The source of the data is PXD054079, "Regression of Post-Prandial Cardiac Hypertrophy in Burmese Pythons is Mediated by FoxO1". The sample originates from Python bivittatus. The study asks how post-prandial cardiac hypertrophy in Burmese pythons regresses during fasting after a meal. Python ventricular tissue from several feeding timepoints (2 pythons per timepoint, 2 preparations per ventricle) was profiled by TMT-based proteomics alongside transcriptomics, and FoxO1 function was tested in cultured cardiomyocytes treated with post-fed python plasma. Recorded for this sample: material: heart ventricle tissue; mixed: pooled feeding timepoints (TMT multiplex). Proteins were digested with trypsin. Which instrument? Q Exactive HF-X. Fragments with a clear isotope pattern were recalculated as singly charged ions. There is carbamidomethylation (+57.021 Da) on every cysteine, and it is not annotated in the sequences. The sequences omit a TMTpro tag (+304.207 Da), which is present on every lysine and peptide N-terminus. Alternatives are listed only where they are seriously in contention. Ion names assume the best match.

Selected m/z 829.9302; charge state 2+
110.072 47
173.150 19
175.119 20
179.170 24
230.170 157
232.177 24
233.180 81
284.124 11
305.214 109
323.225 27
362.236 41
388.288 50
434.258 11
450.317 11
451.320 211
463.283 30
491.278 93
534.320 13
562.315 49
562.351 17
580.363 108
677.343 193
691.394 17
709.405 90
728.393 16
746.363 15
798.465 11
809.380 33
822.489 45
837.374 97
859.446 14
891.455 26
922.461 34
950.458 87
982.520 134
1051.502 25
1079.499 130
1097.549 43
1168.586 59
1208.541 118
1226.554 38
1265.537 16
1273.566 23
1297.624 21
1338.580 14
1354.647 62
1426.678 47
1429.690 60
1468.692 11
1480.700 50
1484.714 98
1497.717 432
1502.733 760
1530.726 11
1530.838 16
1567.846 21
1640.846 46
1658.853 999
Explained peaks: {"451.320": "y1", "580.363": "y2", "709.405": "y3", "822.489": "y4", "982.520": "y5", "1097.549": "y6", "1168.586": "y7", "1297.624": "y8", "362.236": "b1", "491.278": "b2", "562.315": "b3", "677.343": "b4", "837.374": "b5", "950.458": "b6", "1079.499": "b7", "1208.541": "b8", "562.351": "y2-H2O", "691.394": "y3-H2O", "463.283": "a2", "534.320": "a3", "809.380": "a5", "922.461": "a6", "1051.502": "a7", "1658.853": "precursor", "305.214": "whole tag"}
What it could be:
#1 GEADCLEEK | high, 99%
Share of listed intensity explained: 55%; Bonds covered: 8 of 8; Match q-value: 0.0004; From protein: phenylalanine--tRNA ligase (FARSA, A0A9F2W8P8); Location: 159-167; Protein's organism: Python bivittatus; Measured neutral mass: 1657.846 Da; Residues the ladder does not order: none